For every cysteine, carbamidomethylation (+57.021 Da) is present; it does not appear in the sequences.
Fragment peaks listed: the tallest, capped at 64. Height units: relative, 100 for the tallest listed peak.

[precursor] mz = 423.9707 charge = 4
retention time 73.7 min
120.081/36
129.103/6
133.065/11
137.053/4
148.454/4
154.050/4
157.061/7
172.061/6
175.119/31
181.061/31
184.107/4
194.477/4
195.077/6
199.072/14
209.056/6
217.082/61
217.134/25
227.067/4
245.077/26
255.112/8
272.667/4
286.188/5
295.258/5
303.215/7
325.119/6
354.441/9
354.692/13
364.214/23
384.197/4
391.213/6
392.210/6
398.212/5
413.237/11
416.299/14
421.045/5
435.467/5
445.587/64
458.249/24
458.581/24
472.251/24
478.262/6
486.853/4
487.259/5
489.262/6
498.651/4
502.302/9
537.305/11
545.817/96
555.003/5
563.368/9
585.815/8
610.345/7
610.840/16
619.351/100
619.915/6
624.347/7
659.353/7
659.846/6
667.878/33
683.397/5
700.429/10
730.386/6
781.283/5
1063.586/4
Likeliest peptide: DENPFSFRHFLKR
Match confidence: 0.99
PTMs: none
Molecular formula: C78H113N23O20
Intensity explained: 62%
Bonds covered: 10 of 12
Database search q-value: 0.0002
Protein's organism: Trichoplusia ni
Measured neutral mass: 1691.854 Da
Order taken from the database: D1-E2, F7-R8
Annotated peaks:
* 619.35 = y9++
* 545.82 = y8++
* 445.59 = y10+++
* 217.08 = a2+
* 120.08 = immonium F
* 667.88 = y10++
* 175.12 = y1+
* 245.08 = b2+
* 364.21 = y8+++
* 610.84 = y9-NH3++
* 416.30 = y3+
* 537.31 = y8-NH3++
* 413.24 = y9+++
* 700.43 = y5+
* 563.37 = y4+
* 502.30 = y7++
* 303.22 = y2+
* 610.35 = y9-H2O++
* 286.19 = y2-NH3+
* 683.40 = y5-NH3+
* 227.07 = b2-H2O+

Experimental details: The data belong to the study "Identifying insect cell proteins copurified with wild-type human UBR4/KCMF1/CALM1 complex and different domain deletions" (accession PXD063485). Taxon: Trichoplusia ni. Human UBR4/KCMF1/CALM1 E4 ubiquitin ligase complexes (wild type and deletions of the KCMF1 ZZ-DZB domain, the UBR4 BS2 domain or the UBR4 UBL domain) were purified from insect cells. LC-MS identified insect proteins that copurify with the complexes, looking for proteins lost on domain deletion. Digests with three proteases were used to map the native N-termini of the copurified proteins. Each run is a combined search result covering several complex variants. Sample conditions: strain: High Five cells; material: purified recombinant human UBR4/KCMF1/CALM1 complex with copurified insect proteins; extract: HisTrap affinity and size-exclusion purification. The proteins were cleaved with Asp-N. The instrument in this experiment was Orbitrap Exploris 480; ions were fragmented by HCD.